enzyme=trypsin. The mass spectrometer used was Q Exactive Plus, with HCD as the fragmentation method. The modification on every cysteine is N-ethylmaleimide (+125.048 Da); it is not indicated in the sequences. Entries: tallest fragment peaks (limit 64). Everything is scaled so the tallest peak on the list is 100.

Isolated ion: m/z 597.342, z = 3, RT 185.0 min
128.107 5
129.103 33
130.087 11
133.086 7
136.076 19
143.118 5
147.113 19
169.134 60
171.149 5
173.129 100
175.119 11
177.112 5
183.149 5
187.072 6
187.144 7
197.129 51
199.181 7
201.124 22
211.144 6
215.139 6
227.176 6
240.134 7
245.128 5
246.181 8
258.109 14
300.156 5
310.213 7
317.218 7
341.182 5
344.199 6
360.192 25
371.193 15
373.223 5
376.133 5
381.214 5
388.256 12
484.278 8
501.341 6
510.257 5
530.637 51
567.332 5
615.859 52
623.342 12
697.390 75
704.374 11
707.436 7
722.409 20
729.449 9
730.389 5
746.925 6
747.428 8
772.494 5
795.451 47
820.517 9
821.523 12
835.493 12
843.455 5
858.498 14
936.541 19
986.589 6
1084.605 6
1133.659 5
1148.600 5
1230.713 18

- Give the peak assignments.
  {"147.113": "y1 +K", "246.181": "y2 +V", "317.218": "y3 +A", "388.256": "y4 +A", "501.341": "y5 +I", "729.449": "y7 +DL", "858.498": "y8 +E", "986.589": "y9 +K", "1133.659": "y10 +F", "567.332": "y10++", "1230.713": "y11 +P", "615.859": "y11++", "697.390": "y12++ +Y", "746.925": "y13++ +V", "795.451": "y14++ +P", "530.637": "y14+++", "201.124": "b2 +SL", "129.103": "y1-H2O", "130.087": "y1-NH3", "173.129": "a2", "169.134": "PV-CO internal", "183.149": "LP-CO internal", "197.129": "PV internal", "199.181": "LI-CO internal", "211.144": "LP internal", "227.176": "LI internal", "245.128": "PF internal", "310.213": "LPV internal", "360.192": "PVY internal", "373.223": "PFK internal", "136.076": "immonium Y", "747.428": "y13++ isotope"}

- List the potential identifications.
  SLPVYPFKEDLIAAVK
Estimated probability: 0.99
Other contenders: none